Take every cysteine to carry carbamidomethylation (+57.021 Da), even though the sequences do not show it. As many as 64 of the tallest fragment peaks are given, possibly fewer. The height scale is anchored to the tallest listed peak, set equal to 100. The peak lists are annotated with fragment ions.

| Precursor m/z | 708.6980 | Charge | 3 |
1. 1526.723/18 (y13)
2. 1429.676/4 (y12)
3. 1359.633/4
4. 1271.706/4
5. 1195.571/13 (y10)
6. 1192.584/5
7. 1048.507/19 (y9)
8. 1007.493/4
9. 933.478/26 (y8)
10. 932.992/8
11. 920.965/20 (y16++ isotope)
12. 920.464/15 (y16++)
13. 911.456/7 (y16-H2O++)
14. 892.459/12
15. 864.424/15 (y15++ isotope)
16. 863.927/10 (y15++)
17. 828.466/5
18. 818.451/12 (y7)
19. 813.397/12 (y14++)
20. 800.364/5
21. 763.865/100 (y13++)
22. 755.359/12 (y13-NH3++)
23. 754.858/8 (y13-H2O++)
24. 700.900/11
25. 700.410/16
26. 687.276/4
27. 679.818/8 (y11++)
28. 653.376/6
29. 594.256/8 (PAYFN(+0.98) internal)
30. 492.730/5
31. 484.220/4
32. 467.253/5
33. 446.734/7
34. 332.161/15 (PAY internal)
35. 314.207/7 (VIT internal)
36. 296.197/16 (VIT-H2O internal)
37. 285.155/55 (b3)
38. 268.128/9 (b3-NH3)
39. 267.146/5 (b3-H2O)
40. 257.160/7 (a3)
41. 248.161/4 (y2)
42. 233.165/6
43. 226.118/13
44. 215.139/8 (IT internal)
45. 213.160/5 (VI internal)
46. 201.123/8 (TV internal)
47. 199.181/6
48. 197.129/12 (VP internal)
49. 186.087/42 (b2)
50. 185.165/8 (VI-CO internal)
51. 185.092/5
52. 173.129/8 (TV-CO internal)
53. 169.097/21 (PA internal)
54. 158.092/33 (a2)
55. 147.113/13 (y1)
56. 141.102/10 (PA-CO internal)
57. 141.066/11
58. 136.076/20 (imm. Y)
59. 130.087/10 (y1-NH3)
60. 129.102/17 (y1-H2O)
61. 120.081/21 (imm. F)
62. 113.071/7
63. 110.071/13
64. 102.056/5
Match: NAVITVPAYFN(+0.98)DSQRQATK
Certainty: 99%
Molecular formula: C93H146N26O31; Bonds covered: 13 of 18; Neutral mass: 2123.072 Da

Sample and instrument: Species of origin: Homo sapiens. Conditions of this sample: method: Q Exactive, LC-MS/MS. Fragmentation | HCD.